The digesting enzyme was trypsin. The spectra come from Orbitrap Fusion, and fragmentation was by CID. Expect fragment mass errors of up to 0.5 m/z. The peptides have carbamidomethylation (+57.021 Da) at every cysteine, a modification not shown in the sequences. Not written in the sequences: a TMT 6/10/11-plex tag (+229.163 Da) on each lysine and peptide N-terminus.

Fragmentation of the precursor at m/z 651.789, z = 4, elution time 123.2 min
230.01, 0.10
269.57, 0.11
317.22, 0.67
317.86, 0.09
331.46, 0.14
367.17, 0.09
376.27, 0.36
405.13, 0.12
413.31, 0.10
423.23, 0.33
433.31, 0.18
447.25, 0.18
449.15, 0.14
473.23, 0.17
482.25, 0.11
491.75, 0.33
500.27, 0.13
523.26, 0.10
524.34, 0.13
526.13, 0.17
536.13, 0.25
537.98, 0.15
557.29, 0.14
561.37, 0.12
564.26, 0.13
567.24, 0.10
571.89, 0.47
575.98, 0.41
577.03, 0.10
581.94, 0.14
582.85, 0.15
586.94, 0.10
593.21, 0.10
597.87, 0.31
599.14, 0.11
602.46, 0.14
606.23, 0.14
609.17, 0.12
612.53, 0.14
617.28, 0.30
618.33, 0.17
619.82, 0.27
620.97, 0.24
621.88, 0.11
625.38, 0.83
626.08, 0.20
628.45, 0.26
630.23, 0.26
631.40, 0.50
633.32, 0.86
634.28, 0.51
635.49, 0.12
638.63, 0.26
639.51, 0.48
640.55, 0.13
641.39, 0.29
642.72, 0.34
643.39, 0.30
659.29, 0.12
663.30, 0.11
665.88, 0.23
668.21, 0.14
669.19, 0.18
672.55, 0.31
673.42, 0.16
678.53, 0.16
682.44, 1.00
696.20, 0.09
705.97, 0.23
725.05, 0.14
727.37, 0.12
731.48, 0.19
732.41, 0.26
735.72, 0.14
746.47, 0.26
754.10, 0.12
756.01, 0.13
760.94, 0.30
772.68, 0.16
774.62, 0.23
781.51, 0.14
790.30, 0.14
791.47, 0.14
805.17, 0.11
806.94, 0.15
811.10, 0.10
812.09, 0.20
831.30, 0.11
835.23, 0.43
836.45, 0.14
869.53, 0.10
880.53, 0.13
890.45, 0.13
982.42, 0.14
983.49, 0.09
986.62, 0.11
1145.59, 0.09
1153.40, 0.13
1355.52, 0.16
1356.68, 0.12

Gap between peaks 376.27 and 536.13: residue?
The interval measures 159.86 and matches cysteine (C) with carbamidomethylation, residue mass 160.03.

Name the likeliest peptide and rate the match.
GCSEGDFCVNPCFPDPCK (confidence 0.99)

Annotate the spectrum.
376.27 [y1+]; 536.13 [y2+]; 633.32 [y3+]; 317.22 [y3++]; 423.23 [y5++]; 625.38 [y8++]; 682.44 [y9++]; 812.09 [y11++]; 447.25 [b2+]; 663.30 [b4+]; 835.23 [b6+]; 982.42 [b7+]; 571.89 [b8++]; 1355.52 [b10+]; 678.53 [b10++]; 806.94 [b12++]; 880.53 [b13++]; 986.62 [b15++]; 983.49 [b7+ isotope]; 1356.68 [b10+ isotope]

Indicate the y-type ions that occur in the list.
y1, y2, y3, y5, y8, y9 and y11.

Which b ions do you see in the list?
b2, b4, b6, b7, b8, b10, b12, b13 and b15.